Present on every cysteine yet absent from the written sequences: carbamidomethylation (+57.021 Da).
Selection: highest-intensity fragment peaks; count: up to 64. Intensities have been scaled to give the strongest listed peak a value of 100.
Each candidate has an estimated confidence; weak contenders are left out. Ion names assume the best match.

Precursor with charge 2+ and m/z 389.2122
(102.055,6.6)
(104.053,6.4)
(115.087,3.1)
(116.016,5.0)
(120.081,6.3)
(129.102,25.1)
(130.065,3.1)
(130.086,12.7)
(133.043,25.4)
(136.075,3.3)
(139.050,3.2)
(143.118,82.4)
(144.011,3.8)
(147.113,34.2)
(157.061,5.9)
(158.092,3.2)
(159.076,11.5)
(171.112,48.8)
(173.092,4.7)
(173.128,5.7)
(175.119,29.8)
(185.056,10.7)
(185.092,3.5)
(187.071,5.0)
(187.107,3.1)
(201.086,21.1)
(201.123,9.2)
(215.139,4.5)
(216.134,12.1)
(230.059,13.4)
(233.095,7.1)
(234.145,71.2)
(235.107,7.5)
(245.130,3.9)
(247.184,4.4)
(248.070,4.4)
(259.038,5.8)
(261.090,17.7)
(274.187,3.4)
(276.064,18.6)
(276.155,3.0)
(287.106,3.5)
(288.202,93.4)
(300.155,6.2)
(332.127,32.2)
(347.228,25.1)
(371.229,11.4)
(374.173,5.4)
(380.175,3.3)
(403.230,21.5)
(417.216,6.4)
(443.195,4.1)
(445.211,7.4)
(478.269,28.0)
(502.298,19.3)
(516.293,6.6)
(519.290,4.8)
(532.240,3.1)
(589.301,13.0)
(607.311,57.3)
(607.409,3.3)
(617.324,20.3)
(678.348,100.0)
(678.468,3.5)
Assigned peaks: y6 = 678.348, a2 = 143.118, y2 = 234.145, y5 = 607.311, b2 = 171.112, y1 = 147.113, AEM internal = 332.127, y4 = 478.269, y1-18 = 129.102, y3 = 347.228, AE internal = 201.086, EM internal = 261.090, y5-18 = 589.301, y1-17 = 130.086, y2-18 = 216.134, IS internal = 201.123, AEMI internal = 445.211, EM-28 internal = 233.095, imm. E = 102.055, imm. M = 104.053, b3 = 300.155, IS-28 internal = 173.128, EMI internal = 374.173, AE-28 internal = 173.092, MI internal = 245.130
Interpretation: VAEMISK
Probability correct: 99%
Mods: none; Theoretical neutral mass: 776.4102 Da; Precursor mass error: -0.5 ppm; Matched intensity: 62%; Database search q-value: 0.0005; Species: Marchantia polymorpha; Order not fixed by the main ion series: none

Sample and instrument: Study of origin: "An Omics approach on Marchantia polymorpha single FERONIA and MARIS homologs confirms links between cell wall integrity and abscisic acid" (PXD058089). Species: Marchantia polymorpha. Conditions of this sample: run type: fraction series; material: thallus with rhizoids; pooled conditions: Tak-1, Tak-2, Mpfer-1, Mpmri-1; extract: strong cation exchange fractionation; fraction: SCX fraction 5. The digest was prepared with trypsin. Measured on Q Exactive Plus (HCD).